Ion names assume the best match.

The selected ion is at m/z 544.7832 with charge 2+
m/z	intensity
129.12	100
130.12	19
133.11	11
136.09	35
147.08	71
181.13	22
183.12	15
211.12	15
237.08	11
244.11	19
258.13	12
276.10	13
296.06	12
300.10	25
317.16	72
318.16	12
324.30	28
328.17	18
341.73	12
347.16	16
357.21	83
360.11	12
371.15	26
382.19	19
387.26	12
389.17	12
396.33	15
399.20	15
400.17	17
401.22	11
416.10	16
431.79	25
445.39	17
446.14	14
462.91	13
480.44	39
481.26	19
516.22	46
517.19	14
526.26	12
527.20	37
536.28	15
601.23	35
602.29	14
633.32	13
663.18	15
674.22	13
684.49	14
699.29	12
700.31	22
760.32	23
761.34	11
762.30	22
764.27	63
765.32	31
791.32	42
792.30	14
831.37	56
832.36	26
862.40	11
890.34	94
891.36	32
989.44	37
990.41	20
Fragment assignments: 147.08 y1 +K | 276.10 y2 +E | 389.17 y3 +L | 674.22 y5 +RE | 480.44 y7^2 +RE | 700.31 b5 | 129.12 y1-18 | 371.15 y3-18 | 387.26 a3 | 258.13 a2 or y2-18
Best candidate: ERERELEK
Assignment confidence: possible
Runners-up: EQKDAQLEK, unlikely
Another sequence also explains some of the peaks.
Measured neutral mass: 1087.552 Da

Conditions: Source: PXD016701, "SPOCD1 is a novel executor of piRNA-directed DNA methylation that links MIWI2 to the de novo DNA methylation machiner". The sample under study is from Mus musculus. The study asks how the piRNA-guided protein MIWI2 directs de novo DNA methylation of young transposable elements in male foetal germ cells. Anti-HA affinity purifications from foetal testes of mice carrying HA-tagged SPOCD1 were compared with the same purification from wild-type testes to find SPOCD1-associated proteins, with lysates treated with benzonase. The sample: material: foetal testis; time: embryonic day 16.5; genotype: Spocd1 HA-tagged (Spocd1HA/+); treatment: benzonase; extract: anti-HA immunoprecipitation. Digest: trypsin. Instrument: Orbitrap Fusion Lumos, HCD. MS2 resolution: low (0.5 m/z tolerance).